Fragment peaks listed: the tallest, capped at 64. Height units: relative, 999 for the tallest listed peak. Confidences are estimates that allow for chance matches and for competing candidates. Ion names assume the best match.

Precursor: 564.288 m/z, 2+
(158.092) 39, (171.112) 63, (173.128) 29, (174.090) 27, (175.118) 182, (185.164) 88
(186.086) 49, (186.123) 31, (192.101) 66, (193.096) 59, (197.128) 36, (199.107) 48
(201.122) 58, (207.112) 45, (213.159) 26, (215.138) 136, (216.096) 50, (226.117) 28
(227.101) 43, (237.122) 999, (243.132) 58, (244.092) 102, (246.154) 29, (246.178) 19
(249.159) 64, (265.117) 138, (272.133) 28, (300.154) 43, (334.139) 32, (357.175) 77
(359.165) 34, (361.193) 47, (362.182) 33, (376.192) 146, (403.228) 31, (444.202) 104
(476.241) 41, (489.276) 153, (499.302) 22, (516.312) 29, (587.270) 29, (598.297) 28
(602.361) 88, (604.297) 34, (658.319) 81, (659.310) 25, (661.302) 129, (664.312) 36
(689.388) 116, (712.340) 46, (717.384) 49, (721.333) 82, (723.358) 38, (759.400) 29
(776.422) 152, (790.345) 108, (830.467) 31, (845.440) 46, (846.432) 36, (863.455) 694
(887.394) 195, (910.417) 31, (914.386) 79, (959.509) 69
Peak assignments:
mz,ion
175.118,y1 +R
376.192,y3 +SN
489.276,y4 +I
602.361,y5 +L
689.388,y6 +S
776.422,y7 +S
863.455,y8 +S
265.117,b2 +TY
158.092,y1-NH3
272.133,y2-NH3
359.165,y3-NH3
759.400,y7-NH3
845.440,y8-H2O
846.432,y8-NH3
334.139,b3-H2O
237.122,a2
173.128,int SL-CO
201.122,int SL
ID: TYSSSLISNR, confident, 99%
Modifications: none
Share of listed intensity explained: 54%
Bonds covered: 7 of 9
Measured neutral mass: 1126.561 Da
Stretches of unproven order: T1-Y2, S8-N9

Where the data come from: Protease for the digest: trypsin. The fragmentation method was HCD, and the measurements were made on Q Exactive.